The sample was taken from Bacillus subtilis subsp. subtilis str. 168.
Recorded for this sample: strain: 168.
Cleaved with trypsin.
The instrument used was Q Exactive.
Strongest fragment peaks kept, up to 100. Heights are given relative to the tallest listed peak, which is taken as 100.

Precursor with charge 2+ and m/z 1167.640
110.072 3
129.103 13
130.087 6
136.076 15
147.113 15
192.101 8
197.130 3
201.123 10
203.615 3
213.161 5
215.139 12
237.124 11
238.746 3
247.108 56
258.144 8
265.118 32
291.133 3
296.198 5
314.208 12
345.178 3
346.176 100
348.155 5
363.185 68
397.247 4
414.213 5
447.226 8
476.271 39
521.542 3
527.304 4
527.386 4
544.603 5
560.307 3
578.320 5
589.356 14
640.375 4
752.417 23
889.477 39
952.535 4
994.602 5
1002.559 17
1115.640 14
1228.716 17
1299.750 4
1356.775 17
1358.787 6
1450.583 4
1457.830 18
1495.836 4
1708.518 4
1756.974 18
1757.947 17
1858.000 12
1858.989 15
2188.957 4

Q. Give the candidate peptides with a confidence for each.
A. YTVLTGNQTGALLLHYLLSEK
Confidence: 0.99
Lower-ranked matches: none close

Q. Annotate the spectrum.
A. immonium H 110.072, y1-H2O 129.103, y1-NH3 130.087, immonium Y 136.076, y1 147.113, int TV 201.123, int VL 213.161, int LT 215.139, a2 237.124, b2-H2O 247.108, y2-H2O 258.144, b2 265.118, int TVL-H2O 296.198, int TVL 314.208, y3-H2O 345.178, b3-H2O 346.176, y3 363.185, int LHY 414.213, y4 476.271, b5-H2O 560.307, b5 578.320, y5 589.356, y6 752.417, y7 889.477, y8 1002.559, y9 1115.640, y10 1228.716, y11 1299.750, y12 1356.775, y13 1457.830, y16 1756.974, y17 1858.000, b17 1858.989